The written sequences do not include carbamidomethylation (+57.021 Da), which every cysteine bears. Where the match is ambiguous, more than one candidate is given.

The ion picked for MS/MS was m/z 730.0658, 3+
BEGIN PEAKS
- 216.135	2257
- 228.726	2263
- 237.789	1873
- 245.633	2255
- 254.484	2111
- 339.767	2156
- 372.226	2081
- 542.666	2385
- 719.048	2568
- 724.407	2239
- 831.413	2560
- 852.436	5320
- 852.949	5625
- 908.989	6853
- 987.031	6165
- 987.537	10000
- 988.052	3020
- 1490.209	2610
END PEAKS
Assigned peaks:
y8: 831.413
y18^2+: 852.436
y19^2+: 908.989
y21^2+: 987.031
b2: 216.135
b4: 372.226
b11: 987.537
Top candidate: SKGVLSSSLGAVLSAHHAPGNAK
Conf.: possible, 60%
Competing matches: something unlisted, possible, 40%

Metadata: The sample originates from Ferrimicrobium acidiphilum DSM 19497. Sample details: strain: DSM 19497; material: cells. Digestion was done with trypsin. These are HCD spectra acquired on Orbitrap Fusion.